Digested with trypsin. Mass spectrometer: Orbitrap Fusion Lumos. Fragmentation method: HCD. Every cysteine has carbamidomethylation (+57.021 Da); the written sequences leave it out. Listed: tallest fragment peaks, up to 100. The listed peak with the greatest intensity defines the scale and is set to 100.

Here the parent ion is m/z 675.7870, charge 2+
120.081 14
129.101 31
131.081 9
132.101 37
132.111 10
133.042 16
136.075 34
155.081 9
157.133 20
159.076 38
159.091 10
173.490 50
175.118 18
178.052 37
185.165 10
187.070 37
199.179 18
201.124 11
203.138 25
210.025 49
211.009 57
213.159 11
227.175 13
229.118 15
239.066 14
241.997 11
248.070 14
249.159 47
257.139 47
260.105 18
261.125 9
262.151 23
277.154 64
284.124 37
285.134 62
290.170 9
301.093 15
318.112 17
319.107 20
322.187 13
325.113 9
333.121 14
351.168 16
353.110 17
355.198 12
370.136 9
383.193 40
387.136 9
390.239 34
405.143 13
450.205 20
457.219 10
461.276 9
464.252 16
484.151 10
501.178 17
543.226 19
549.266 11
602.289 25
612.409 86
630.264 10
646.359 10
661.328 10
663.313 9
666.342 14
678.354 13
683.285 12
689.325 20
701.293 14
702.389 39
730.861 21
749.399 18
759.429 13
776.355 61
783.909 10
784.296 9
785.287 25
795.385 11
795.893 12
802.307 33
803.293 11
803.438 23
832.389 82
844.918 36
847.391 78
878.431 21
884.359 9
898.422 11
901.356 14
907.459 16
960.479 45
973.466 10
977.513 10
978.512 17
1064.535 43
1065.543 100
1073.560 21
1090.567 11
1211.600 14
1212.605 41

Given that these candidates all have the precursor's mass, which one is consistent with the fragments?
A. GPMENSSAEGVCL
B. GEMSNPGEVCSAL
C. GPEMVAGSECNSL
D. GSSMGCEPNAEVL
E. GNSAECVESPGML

Answer: B

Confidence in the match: 99%
Identified fragments:
- y1, 132.101
- y2, 203.138
- y3, 290.170
- y4, 450.205
- y5, 549.266
- y8, 832.389
- b2, 187.070
- b3, 318.112
- b4, 405.143
- b8, 802.307
- b9, 901.356
- b4-H2O, 387.136
- b5-H2O, 501.178
- b8-H2O, 784.296
- b8-NH3, 785.287
- b9-NH3, 884.359
- a2, 159.076
- C(cam) immonium, 133.042